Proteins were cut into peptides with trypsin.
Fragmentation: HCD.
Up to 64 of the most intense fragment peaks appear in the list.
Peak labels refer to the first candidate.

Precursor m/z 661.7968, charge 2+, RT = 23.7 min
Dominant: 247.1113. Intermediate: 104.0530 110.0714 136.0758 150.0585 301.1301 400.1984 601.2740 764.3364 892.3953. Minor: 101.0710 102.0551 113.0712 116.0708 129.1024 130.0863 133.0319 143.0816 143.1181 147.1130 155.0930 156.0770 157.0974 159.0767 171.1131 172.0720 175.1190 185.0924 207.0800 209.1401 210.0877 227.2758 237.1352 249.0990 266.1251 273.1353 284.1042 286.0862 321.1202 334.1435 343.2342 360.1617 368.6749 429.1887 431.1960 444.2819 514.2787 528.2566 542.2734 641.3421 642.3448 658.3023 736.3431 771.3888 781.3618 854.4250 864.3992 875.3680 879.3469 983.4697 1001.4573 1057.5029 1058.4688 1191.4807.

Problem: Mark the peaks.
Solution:
150.0585	y(1) +M
247.1113	y(2) +P
334.1435	y(3) +S
431.1960	y(4) +P
301.1301	b(2) +YH
400.1984	b(3) +V
601.2740	b(5) +SN
764.3364	b(6) +Y
892.3953	b(7) +Q
875.3680	b(7)-17
1058.4688	b(9)-18
273.1353	a(2)
736.3431	a(6)
864.3992	a(7)
157.0974	internal-PS-28
185.0924	internal-PS
209.1401	internal-HV-28
237.1352	internal-HV
101.0710	immonium Q
104.0530	immonium M
110.0714	immonium H
136.0758	immonium Y

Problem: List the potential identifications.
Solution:
1. YHVSNYQPSPM (confidence 99%)

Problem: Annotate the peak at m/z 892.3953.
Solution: The peak at m/z 892.3953 comes from b(7), that is, the first 7 residues (YHVSNYQ), charge 1+.

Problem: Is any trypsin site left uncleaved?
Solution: No missed cleavages.

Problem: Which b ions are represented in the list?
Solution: b2, b3, b5, b6 and b7.